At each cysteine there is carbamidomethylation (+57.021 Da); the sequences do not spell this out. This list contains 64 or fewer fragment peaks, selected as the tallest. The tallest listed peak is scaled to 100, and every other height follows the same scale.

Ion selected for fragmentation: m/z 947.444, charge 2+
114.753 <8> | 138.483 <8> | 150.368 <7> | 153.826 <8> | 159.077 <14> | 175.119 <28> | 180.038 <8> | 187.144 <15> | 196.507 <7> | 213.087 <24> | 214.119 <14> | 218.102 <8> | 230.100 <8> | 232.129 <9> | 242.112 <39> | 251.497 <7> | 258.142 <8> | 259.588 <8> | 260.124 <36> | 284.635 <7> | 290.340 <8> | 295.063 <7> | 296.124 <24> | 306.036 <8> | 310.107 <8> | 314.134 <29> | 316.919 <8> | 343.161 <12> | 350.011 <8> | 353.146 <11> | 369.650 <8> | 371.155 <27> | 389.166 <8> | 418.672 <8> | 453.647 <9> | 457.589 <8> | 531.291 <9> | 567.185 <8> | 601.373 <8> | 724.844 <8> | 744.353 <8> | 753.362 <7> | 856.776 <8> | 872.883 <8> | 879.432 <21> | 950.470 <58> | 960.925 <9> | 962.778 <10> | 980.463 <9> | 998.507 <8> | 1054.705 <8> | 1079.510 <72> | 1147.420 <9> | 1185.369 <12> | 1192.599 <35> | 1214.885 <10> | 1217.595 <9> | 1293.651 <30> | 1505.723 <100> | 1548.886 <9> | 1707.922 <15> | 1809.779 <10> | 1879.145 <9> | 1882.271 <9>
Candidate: TGTEPDTIEASNFQLDR [99%]
Modifications: none
Calculated monoisotopic mass: 1892.8752 Da
Protein match: Pancreatic lipase-related protein 2 (PNLIPRP2, P54317)
Location: 71-87
Species: Homo sapiens
Precursor neutral mass: 1892.873 Da
Peak identities: 1505.723 y13, 1079.510 y9, 950.470 y8, 242.112 b3-H2O, 260.124 b3, 1192.599 y10, 1293.651 y11, 314.134 int. PDT, 175.119 y1, 371.155 b4-H2O, 296.124 int. PDT-H2O, 213.087 int. PD, 879.432 y7, 159.077 b2, 232.129 a3, 531.291 y4, 744.353 y13-H2O++, 389.166 b4, 753.362 y13++

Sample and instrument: Sample from Homo sapiens. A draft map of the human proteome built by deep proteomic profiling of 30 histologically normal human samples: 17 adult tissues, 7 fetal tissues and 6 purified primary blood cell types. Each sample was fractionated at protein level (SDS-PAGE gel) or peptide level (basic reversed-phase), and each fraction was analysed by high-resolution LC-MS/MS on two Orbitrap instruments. Recorded for this sample: clinical group: histologically normal; time: adult; material: pancreas; extract: basic reversed-phase peptide fractionation; method: basic reversed-phase fractionation, LTQ Orbitrap Elite; fraction: 23. MS2 fragmentation method: HCD.